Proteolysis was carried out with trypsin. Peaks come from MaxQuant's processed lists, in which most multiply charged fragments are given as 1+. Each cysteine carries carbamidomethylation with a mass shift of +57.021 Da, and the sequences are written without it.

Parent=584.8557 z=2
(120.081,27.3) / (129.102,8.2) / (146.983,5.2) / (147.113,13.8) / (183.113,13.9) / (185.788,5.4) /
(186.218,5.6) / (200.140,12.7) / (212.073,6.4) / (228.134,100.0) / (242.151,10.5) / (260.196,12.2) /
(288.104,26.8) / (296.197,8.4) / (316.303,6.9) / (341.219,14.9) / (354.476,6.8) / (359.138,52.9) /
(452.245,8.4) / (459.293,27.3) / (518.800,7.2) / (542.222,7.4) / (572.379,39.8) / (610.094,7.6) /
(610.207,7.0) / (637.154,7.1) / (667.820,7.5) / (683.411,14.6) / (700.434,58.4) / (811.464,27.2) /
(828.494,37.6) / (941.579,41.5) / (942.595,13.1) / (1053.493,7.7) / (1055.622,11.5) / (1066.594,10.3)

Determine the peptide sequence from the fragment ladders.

Precursor (2+) at m/z 584.8557: neutral mass 1167.697 Da.

y ladder, starting at 19.018 for water plus a proton, read from the C-terminus:
y1 147.113: +128.095 = K
y2 260.196: +113.083 = L/I
y4 459.293: +199.097 = maybe A + Q; order not shown
y5 572.379: +113.086 = L/I
y6 700.434: +128.055 = Q
y7 828.494: +128.060 = Q
y8 941.579: +113.085 = L/I
y9 1055.622: +114.043 = N
Step from the last y ion to MH+: 113.08 = L/I

From the N-terminus, the b series, with one proton (1.007) as its origin:
b2 228.134: +227.127 = maybe A + R, or L/I + N, or Q + V; order not shown
b3 341.219: +113.085 = L/I

These steps get as far as LNLQQL[199.097]LK, leaving the gaps open. L stands for leucine or isoleucine, which have the same mass.

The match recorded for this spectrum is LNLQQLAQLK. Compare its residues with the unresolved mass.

AQ accounts for the 199.097 gap (calc. 199.096).
Its calculated mass is 1167.698 Da, and the precursor gives 1167.697.

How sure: 0.99
Fragment ions: b2 (228.134); y6 (700.434); y8 (941.579); y5 (572.379); y7 (828.494); y4 (459.293); y7-NH3 (811.464); b3 (341.219); y6-NH3 (683.411); y1 (147.113); a2 (200.140); y2 (260.196); y9 (1055.622); internal-LQ (242.151); y1-H2O (129.102)